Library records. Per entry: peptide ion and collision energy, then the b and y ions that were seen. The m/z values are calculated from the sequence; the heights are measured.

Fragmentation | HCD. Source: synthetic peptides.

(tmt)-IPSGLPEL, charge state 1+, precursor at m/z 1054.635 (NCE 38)
- 261.145 | 30 y2+
- 343.254 | 999 b1+
- 358.197 | 480 y3+
- 440.307 | 40 b2+
- 471.281 | 20 y4+
- 527.339 | 80 b3+
- 584.361 | 380 b4+
- 697.445 | 150 b5+
- 712.388 | 40 y7+
- 923.540 | 20 b7+

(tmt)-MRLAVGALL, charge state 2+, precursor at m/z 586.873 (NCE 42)
- 132.102 | 240 y1+
- 245.186 | 300 y2+
- 351.220 | 220 b4++
- 361.211 | 80 b1+
- 373.245 | 10 y4+
- 400.754 | 120 b5++
- 429.265 | 999 b6++
- 464.784 | 859 b7++
- 517.312 | 100 b2+
- 521.326 | 160 b8++
- 630.396 | 30 b3+
- 701.433 | 90 b4+
- 800.501 | 50 b5+
- 812.535 | 30 y8+
- 857.523 | 340 b6+
- 928.560 | 310 b7+
- 1041.644 | 20 b8+

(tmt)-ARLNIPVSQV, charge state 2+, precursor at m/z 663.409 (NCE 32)
- 118.086 | 30 y1+
- 246.145 | 170 y2+
- 301.207 | 20 b1+
- 333.177 | 280 y3+
- 399.263 | 180 b5++
- 447.790 | 500 b6++
- 457.308 | 50 b2+
- 497.324 | 559 b7++
- 529.298 | 470 y5+
- 540.840 | 490 b8++
- 570.393 | 20 b3+
- 604.869 | 999 b9++
- 642.382 | 50 y6+
- 684.435 | 120 b4+
- 797.519 | 440 b5+
- 993.641 | 390 b7+
- 1025.610 | 30 y9+
- 1080.673 | 190 b8+
- 1208.731 | 20 b9+

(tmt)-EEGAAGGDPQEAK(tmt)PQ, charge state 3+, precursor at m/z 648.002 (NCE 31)
- 147.076 | 150 y1+
- 244.129 | 959 y2+
- 359.213 | 20 b1+
- 488.255 | 40 b2+
- 513.793 | 190 y7++
- 545.277 | 20 b3+
- 601.387 | 130 y3+
- 616.314 | 140 b4+
- 672.424 | 180 y4+
- 687.351 | 130 b5+
- 744.373 | 50 b6+
- 801.467 | 120 y5+
- 849.939 | 899 b13++
- 916.421 | 999 b8+
- 929.525 | 30 y6+
- 1026.578 | 20 y7+
- 1141.532 | 20 b10+
- 1341.612 | 20 b12+

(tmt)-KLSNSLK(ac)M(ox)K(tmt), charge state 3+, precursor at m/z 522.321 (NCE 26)
- 262.159 | 30 y2++
- 336.716 | 20 b4++
- 347.212 | 519 y3++
- 376.276 | 919 y1+
- 380.232 | 200 b5++
- 403.754 | 170 y4++
- 436.774 | 60 b6++
- 447.270 | 110 y5++
- 471.349 | 150 b2+
- 521.827 | 659 b7++
- 523.311 | 999 y2+
- 547.807 | 20 y7++
- 558.381 | 110 b3+
- 595.344 | 50 b8++
- 672.424 | 170 b4+
- 693.417 | 639 y3+
- 759.456 | 180 b5+
- 806.501 | 60 y4+
- 872.540 | 180 b6+
- 1042.646 | 20 b7+